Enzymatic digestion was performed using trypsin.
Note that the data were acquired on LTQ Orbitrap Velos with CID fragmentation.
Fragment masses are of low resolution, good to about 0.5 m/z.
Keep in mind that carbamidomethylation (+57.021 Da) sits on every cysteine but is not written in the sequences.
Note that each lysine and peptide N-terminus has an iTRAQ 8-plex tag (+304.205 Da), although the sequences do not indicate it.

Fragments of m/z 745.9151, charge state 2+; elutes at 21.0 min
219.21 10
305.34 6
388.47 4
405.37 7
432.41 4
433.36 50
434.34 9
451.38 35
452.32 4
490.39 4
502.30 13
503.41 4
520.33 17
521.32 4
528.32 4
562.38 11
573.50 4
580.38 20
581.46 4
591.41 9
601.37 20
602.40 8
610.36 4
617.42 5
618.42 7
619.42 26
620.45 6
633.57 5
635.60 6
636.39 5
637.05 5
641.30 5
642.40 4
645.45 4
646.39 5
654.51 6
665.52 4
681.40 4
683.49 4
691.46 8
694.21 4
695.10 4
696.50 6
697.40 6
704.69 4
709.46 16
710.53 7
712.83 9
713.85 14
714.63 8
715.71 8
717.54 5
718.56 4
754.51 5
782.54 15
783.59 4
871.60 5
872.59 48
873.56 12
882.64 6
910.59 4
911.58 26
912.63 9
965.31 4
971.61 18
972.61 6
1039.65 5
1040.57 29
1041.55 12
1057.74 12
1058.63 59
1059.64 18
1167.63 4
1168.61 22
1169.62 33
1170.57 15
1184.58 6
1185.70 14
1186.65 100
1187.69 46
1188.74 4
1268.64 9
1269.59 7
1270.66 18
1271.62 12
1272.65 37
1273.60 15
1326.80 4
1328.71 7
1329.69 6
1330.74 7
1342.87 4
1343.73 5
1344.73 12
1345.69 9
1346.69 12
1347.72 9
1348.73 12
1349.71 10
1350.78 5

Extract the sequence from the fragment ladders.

In neutral form, the 2+ precursor at m/z 745.9151 has a mass of 1489.816 Da.

y ladder as read from the C-terminus, with water plus a proton (19.018) as the base:
y1 451.38: +432.36 = K(+304.21)
y2 580.38: +129.00 = E
y3 709.46: +129.08 = E
y4 872.59: +163.13 = Y
y5 971.61: +99.02 = V
y6 1058.63: +87.02 = S
Gap from the last y ion to MH+: 432.19 = Q with the terminal +304.21

From the N-terminus, the b series, with one proton (1.007) as its origin:
b1 433.36: +432.35 = Q with the terminal +304.21
b2 520.33: +86.97 = S
b3 619.42: +99.09 = V
b4 782.54: +163.12 = Y
b5 911.58: +129.04 = E
b6 1040.57: +128.99 = E
Spacing between the final b ion and MH+ minus water: 432.24 = K(+304.21)

The peptide assignment is QSVYEEK, for which the calculated mass is 1489.824 Da.

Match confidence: 99%
Assigned peaks: 1058.63 is y6 | 433.36 is b1 | 872.59 is y4 | 451.38 is y1 | 1040.57 is b6 | 911.58 is b5 | 619.42 is b3 | 601.37 is b3-H2O | 580.38 is y2 | 1059.64 is y6 isotope | 971.61 is y5 | 520.33 is b2 | 709.46 is y3 | 782.54 is b4 | 502.30 is b2-H2O | 1041.55 is b6 isotope | 873.56 is y4 isotope | 562.38 is y2-H2O | 591.41 is a3 | 912.63 is b5 isotope | 691.46 is y3-H2O | 710.53 is y3 isotope | 405.37 is a1 | 620.45 is b3 isotope | 972.61 is y5 isotope | 754.51 is a4 | 783.59 is b4 isotope | 452.32 is y1 isotope | 581.46 is y2 isotope | 521.32 is b2 isotope